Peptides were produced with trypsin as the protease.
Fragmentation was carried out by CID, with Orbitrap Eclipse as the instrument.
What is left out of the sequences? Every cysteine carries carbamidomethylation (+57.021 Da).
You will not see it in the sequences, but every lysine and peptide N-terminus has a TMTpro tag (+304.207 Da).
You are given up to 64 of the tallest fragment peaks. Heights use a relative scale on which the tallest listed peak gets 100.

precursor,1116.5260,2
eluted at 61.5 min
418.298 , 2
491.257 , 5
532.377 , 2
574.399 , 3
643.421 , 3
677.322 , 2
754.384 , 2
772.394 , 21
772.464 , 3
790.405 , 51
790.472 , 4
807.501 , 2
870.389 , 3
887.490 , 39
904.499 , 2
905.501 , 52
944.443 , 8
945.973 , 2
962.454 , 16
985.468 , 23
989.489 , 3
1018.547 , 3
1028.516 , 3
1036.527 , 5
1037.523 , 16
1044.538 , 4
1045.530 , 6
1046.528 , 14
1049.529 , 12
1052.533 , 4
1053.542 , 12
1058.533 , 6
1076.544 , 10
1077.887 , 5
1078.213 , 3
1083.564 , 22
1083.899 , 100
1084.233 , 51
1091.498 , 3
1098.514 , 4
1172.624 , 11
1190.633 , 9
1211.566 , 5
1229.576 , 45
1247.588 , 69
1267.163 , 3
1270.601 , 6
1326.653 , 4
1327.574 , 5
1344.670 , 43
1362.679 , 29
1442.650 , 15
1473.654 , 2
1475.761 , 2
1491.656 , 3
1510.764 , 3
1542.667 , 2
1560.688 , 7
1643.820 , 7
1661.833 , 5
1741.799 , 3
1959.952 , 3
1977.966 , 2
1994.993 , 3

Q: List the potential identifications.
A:
1. LRS[Phospho]EDGVEGDLGETQSR (high)

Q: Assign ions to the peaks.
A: {"b1": 418.30, "y4": 491.26, "b2": 574.40, "b3-H3PO4": 643.42, "y6": 677.32, "y7-H2O": 772.39, "b4-H3PO4": 772.46, "y7": 790.41, "b5-H3PO4": 887.49, "y9-H2O": 944.44, "y9": 962.45, "b5": 985.47, "y10": 1091.50, "b8-H3PO4": 1172.62, "y12-H2O": 1229.58, "y12": 1247.59, "b8": 1270.60, "b10-H3PO4": 1344.67, "b10": 1442.65, "y14-H2O": 1473.65, "y14": 1491.66, "y15-H3PO4": 1560.69, "b13-H3PO4": 1643.82, "b13": 1741.80, "b16-H3PO4": 1959.95}

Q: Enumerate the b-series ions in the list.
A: b1, b2, b5, b8, b10 and b13.

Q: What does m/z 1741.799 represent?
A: At m/z 1741.799: b13, corresponding to the first 13 residues (LRSEDGVEGDLGE), charge 1+.

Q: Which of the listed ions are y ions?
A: y4, y6, y7, y9, y10, y12 and y14.

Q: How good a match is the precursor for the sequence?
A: The calculated m/z is 1116.5269, so the error is -0.8 ppm.